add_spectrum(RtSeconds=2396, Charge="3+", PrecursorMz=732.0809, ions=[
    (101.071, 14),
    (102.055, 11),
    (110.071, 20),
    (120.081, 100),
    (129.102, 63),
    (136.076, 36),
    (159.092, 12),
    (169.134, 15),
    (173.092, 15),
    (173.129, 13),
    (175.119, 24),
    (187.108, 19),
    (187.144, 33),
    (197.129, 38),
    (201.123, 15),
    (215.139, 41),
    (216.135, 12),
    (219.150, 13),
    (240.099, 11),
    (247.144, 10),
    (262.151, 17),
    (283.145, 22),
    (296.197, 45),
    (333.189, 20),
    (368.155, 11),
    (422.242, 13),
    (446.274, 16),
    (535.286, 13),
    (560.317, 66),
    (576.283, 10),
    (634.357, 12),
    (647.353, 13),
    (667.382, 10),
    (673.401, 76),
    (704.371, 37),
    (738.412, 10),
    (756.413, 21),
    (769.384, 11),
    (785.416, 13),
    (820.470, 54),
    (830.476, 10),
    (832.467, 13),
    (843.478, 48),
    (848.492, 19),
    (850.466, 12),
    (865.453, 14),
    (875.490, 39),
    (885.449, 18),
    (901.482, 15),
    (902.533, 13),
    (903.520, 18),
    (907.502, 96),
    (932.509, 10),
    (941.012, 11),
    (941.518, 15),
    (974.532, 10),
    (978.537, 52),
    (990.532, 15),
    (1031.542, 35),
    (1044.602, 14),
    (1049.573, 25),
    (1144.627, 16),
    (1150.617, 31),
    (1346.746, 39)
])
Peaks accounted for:
175.119	y1
262.151	y2
333.189	y3
446.274	y4
560.317	y5
673.401	y6
820.470	y7
907.502	y8
978.537	y9
1049.573	y10
1150.617	y11
1346.746	y13
941.012	y18²⁺
215.139	b2
848.492	b8
1044.602	b10
932.509	y18-NH3²⁺
197.129	b2-H2O
296.197	b3-H2O
830.476	b8-H2O
187.144	a2
173.092	internal-TA
173.129	internal-TV-CO
201.123	internal-TV
216.135	internal-SK
219.150	internal-VF-CO
247.144	internal-VF
120.081	immonium F
941.518	y18²⁺+i
Best candidate: LTVFASKTPVTAASFLNLASR
ID confidence: almost certain
Molecular formula: C100H164N26O29
Precursor mass error: +2.3 ppm
Share of listed intensity explained: 58%
Cleavages seen: 14 of 20
Organism: Akkermansia muciniphila
Observed mass: 2193.221 Da
Residues the ladder does not order: L1-T2, F4-T8, P9-V10

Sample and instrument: The sample derives from Akkermansia muciniphila ATCC BAA-835. Recorded for this sample: strain: MucT (ATCC BAA-835); material: cells; medium: basal medium; treatment: vehicle control; time: 21 h. The peptides result from digestion with trypsin. The instrument was Orbitrap Exploris 480, and the fragmentation method was HCD.